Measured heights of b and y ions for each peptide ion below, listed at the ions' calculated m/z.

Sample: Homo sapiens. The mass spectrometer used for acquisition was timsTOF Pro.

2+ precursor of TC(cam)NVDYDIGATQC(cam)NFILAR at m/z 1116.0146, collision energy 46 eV
359.24	79	y3
376.13	45	b3
472.32	53	y4
475.20	65	b4
590.22	48	b5
619.39	100	y5
753.29	65	b6
868.31	69	b7
893.47	60	y7
981.40	47	b8
1021.52	43	y8
1038.42	45	b9
1109.46	68	b10
1122.57	57	y9
1250.63	89	y11
1363.72	40	y12

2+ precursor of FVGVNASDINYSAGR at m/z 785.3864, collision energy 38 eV
247.14	15	b2
303.18	46	y3
304.17	54	b3
390.21	41	y4
403.23	66	b4
517.28	27	b5
553.27	69	y5
588.31	39	b6
667.32	100	y6
675.35	7	b7
780.40	80	y7
790.37	28	b8
895.43	87	y8
903.46	28	b9
982.46	96	y9
1017.50	33	b10
1053.50	26	y10
1167.54	76	y11
1266.61	29	y12
1267.60	27	b12
1323.63	56	y13

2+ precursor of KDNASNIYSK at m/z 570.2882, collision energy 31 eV
397.21	55	y3
510.29	100	y4
516.24	43	b5
630.28	66	b6
711.37	54	y6
743.37	57	b7
782.40	59	y7
896.45	54	y8
906.43	60	b8
1011.47	62	y9